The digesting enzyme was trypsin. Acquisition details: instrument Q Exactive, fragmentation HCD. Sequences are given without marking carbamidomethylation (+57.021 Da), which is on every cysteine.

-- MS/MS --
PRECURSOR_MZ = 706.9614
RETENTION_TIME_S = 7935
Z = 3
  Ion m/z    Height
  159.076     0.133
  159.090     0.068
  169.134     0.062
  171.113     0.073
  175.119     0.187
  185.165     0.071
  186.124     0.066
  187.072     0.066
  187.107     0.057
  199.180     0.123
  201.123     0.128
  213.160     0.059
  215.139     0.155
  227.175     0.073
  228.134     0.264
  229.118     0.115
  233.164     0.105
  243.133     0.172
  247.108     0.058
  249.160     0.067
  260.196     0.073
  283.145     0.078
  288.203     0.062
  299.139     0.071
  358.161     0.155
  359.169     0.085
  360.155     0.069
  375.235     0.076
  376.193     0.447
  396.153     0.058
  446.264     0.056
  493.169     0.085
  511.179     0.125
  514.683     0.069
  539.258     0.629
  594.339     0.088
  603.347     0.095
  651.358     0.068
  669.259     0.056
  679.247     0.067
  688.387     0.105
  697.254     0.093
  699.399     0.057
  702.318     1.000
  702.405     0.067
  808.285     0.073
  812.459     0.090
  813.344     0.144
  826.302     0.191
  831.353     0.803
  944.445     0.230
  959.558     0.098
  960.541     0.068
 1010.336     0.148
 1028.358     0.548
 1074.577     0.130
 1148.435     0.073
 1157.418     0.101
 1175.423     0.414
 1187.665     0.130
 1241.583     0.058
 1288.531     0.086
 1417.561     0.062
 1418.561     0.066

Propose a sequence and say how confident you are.
* EEHDWESDFLEYYSNR (confidence 99%)

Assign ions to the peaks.
159.09 [imm W] | 175.12 [y1] | 215.14 [internal LE-28] | 243.13 [internal LE] | 359.17 [y3-17] | 376.19 [y3] | 396.15 [b3] | 493.17 [b4-18] | 511.18 [b4] | 514.68 [b8^2+] | 539.26 [y4] | 669.26 [a5] | 679.25 [b5-18] | 697.25 [b5] | 702.32 [y5] | 808.29 [b6-18] | 813.34 [y6-18] | 826.30 [b6] | 831.35 [y6] | 944.45 [y7] | 1010.34 [b8-18] | 1028.36 [b8] | 1157.42 [b9-18] | 1175.42 [b9] | 1288.53 [b10] | 1417.56 [b11] | 1418.56 [b11 M+1]

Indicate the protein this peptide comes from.
NADH dehydrogenase I chain G (nuoG, O66748), residues 138 to 153.

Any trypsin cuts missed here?
There are none.